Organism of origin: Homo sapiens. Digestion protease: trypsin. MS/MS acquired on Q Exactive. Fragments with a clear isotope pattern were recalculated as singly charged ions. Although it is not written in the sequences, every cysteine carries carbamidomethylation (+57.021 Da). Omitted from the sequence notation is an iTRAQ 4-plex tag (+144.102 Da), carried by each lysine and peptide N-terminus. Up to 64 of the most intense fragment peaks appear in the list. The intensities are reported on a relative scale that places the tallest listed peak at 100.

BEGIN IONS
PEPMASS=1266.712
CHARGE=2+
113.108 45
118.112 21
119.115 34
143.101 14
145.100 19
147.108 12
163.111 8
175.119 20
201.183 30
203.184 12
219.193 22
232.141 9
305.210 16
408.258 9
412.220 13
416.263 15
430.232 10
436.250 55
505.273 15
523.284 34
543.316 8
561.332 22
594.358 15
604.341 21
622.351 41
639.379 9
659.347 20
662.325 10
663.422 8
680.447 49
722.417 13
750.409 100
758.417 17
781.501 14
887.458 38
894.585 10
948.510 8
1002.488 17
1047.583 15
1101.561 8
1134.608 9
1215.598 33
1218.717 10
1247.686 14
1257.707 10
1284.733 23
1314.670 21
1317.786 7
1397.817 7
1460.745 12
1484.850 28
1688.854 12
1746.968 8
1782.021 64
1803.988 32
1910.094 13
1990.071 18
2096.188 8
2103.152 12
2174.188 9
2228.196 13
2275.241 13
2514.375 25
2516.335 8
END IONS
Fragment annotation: 722.417: b5, 232.141: b1
Best hit: SIITYVVAFYHYFSKMK at M+3 (0.40) / LDKM(ox)VGWLLQQSAATLLANR (0.15) / another sequence or form (0.45)
Observed mass: 2531.409 Da (M+3 peak)